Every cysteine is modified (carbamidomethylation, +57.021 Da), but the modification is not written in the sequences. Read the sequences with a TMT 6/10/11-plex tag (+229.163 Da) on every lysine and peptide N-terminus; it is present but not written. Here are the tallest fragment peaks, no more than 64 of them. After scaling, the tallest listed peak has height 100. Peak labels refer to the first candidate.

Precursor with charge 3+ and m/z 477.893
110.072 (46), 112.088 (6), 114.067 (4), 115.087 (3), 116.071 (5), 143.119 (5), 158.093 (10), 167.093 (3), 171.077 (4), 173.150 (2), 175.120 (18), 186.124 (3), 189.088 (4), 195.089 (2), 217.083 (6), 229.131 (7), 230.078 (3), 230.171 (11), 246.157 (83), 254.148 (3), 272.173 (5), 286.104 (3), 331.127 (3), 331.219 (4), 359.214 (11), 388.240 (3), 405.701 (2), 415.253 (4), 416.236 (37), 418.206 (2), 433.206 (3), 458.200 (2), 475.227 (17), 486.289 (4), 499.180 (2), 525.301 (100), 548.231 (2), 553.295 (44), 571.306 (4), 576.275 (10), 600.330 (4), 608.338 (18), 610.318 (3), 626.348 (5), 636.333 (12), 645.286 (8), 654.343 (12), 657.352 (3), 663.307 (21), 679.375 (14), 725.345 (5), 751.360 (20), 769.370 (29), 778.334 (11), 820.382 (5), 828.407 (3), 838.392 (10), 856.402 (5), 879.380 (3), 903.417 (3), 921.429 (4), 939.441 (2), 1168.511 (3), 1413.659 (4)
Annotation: 175.12 y1 +R; 246.16 y2 +A; 418.21 y4 +GD; 475.23 y5 +G; 576.28 y6 +T; 663.31 y7 +S; 778.33 y8 +D; 879.38 y9 +T; 359.21 b1 +E; 416.24 b2 +G; 553.30 b3 +H; 654.34 b4 +T; 769.37 b5 +D; 856.40 b6 +S; 158.09 y1-NH3; 229.13 y2-NH3; 458.20 y5-NH3; 636.33 b4-H2O; 751.36 b5-H2O; 838.39 b6-H2O; 939.44 b7-H2O; 1168.51 b10-H2O; 331.22 a1; 388.24 a2; 525.30 a3; 626.35 a4; 828.41 a6; 167.09 internal GH-CO; 171.08 internal ST-H2O; 189.09 internal ST; 195.09 internal GH; 217.08 internal TD; 230.08 internal GGD; 331.13 internal TGGD; 110.07 H immonium; 112.09 R-NH3 immonium; 230.17 intact tag
Peptide: EGHTDSTGGDAR (0.99)
Mods: only the fixed ones
Calculated monoisotopic mass: 1430.6589 Da
Explained intensity: 82%
Bonds covered: 10 of 11
Measured neutral mass: 1430.657 Da

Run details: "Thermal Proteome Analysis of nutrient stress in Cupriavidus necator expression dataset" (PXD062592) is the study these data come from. The sample was sourced from Cupriavidus necator H16. Experimental condition: strain: H16; material: cells. Peptides were produced with trypsin as the protease. The instrument in this experiment was Q Exactive. These are deconvoluted peaks, so an ion of higher charge, the precursor included, can appear at its 1+ m/z.